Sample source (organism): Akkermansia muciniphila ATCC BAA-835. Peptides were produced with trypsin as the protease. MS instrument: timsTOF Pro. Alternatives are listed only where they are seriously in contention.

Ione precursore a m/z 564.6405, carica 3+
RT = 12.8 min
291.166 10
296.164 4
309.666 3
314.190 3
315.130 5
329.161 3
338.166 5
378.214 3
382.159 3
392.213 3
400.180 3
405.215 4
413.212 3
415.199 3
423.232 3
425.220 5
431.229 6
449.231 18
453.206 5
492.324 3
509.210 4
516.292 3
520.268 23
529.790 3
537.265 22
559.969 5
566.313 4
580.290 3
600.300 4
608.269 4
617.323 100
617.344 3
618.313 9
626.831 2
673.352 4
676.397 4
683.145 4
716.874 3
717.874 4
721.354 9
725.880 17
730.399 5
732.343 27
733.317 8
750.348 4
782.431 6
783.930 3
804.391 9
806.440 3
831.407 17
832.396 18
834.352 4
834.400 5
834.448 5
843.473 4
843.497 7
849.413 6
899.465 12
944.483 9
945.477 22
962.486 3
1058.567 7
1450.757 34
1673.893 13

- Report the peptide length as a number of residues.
  It contains 17 residues.

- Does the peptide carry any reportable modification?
  No, nothing to report.

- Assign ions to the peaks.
  y3 291.17
b3-NH3 296.16
internal AQD 315.13
b6-H2O^2 338.17
y4 392.21
b4-H2O 423.23
b8^2 425.22
y5-H2O 431.23
y5 449.23
y6 520.27
b10-NH3^2 529.79
y7-NH3 600.30
y7 617.32
y15-H2O^2 716.87
y15^2 725.88
y8 730.40
b7-H2O 732.34
b7-NH3 733.32
b7 750.35
y16^2 782.43
b8-H2O 831.41
b8-NH3 832.40
y9 843.50
b8 849.41
b9-H2O 944.48
b9-NH3 945.48
b9 962.49
b10-NH3 1058.57
y15 1450.76

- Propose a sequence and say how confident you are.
  QIAQDHGVIIPAGTSGK
Conf.: 0.99
Lower-ranked matches: -

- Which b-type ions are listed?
  b7, b8 and b9.